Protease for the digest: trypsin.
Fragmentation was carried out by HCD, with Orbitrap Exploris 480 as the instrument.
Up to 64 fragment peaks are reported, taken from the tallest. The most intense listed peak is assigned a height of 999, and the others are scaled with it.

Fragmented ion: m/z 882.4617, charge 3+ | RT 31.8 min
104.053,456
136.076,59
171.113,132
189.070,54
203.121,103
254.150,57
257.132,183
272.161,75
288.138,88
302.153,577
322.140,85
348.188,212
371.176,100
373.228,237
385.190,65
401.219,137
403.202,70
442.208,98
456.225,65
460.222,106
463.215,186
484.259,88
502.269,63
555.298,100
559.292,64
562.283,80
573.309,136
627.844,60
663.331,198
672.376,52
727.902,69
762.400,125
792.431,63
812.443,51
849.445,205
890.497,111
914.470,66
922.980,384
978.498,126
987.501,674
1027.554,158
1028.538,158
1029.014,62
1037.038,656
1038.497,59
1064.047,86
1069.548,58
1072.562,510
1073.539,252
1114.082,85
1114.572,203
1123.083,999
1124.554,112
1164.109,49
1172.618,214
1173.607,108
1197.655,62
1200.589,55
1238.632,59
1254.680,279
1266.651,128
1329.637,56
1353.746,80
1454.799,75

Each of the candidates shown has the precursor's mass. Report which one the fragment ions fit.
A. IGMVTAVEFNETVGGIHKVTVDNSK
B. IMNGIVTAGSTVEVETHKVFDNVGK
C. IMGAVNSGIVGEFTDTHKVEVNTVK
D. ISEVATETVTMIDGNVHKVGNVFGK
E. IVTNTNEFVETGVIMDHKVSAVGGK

Option A.

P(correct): 0.99
Peak identities: [(1123.083, "y(21)^2+"), (987.501, "y(18)^2+"), (1037.038, "y(19)^2+"), (302.153, "b(3)"), (1072.562, "y(20)^2+"), (104.053, "M immonium"), (922.980, "y(17)^2+"), (1254.680, "y(12)"), (373.228, "a(4)"), (1172.618, "y(22)^2+"), (348.188, "y(3)"), (849.445, "y(16)^2+"), (1114.572, "y(21)-17^2+"), (663.331, "y(6)"), (463.215, "y(4)"), (1027.554, "y(9)"), (401.219, "b(4)"), (573.309, "b(6)"), (171.113, "b(2)"), (1266.651, "y(24)^2+"), (978.498, "y(18)-18^2+"), (762.400, "y(7)"), (890.497, "y(8)"), (555.298, "b(6)-18"), (288.138, "internal GMV"), (484.259, "b(5)-18"), (1064.047, "y(20)-17^2+"), (1114.082, "y(21)-18^2+"), (562.283, "y(5)"), (1353.746, "y(13)"), (272.161, "internal VTA"), (1454.799, "y(14)"), (403.202, "internal MVTA"), (727.902, "y(14)^2+"), (914.470, "y(17)-17^2+"), (792.431, "y(15)^2+"), (502.269, "b(5)"), (1197.655, "y(11)"), (627.844, "y(12)^2+"), (254.150, "internal VTA-18"), (189.070, "internal GM"), (672.376, "b(7)")]
Probable co-eluting peptide: SAYIEMDAAGGMIIGHK [z=2] - b(3) 322.140, y(8) 812.443, y(11) 1069.548, y(12) 1200.589, y(13) 1329.637